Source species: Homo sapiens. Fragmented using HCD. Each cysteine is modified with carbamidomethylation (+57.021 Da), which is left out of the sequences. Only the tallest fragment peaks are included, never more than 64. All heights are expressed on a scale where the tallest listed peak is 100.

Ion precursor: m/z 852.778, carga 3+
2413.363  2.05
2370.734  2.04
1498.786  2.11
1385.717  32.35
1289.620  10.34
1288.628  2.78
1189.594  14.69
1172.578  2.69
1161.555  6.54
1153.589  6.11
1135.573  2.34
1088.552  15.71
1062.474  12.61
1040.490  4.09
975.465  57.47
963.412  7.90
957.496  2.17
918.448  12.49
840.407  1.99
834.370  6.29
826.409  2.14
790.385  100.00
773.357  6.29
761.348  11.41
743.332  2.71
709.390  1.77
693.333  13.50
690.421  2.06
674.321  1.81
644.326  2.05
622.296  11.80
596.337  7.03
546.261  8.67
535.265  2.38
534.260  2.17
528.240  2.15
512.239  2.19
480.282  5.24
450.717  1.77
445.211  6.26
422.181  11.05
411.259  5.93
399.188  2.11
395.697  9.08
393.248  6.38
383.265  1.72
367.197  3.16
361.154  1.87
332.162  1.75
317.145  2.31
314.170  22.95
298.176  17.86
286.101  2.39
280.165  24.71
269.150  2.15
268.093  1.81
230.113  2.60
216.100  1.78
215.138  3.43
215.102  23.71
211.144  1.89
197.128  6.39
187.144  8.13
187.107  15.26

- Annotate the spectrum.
  y3 +SCR at 422.181, y4 +I at 535.265, y5 +S at 622.296, y6 +A at 693.333, y7 +P at 790.385, y7 2+ at 395.697, y8 +Q at 918.448, y9 +G at 975.465, y10 +L at 1088.552, y11 +T at 1189.594, y13 +PV at 1385.717, b2 +DV at 215.102, b3 +V at 314.170, b4 +M at 445.211, b5 +T at 546.261, b6 +Q at 674.321, b7 +S at 761.348, y7-NH3 at 773.357, y8-H2O 2+ at 450.717, y11-NH3 at 1172.578, b7-H2O at 743.332, b11-H2O at 1153.589, a2 at 187.107, int TL-CO at 187.144, int PV at 197.128, int PL at 211.144, int TL at 215.138, int TQ at 230.113, int SPL-H2O at 280.165, int SPL at 298.176, int TQS at 317.145, int VMT at 332.162, int MTQ at 361.154, int PLSL at 411.259, int PVTLGQ at 596.337

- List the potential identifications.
  DVVMTQSPLSLPVTLGQPASISCR - secure

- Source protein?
  Immunoglobulin kappa variable 2D-30 (IGKV2D-30, A0A075B6S6), residues 21 to 44; number of other genes with the same peptide: 1.

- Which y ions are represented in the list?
  y3, y4, y5, y6, y7, y8, y9, y10, y11 and y13.

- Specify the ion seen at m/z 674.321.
  Identity of m/z 674.321: b6 - the first 6 residues (DVVMTQ), charge 1+.

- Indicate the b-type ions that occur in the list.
  b2, b3, b4, b5, b6 and b7.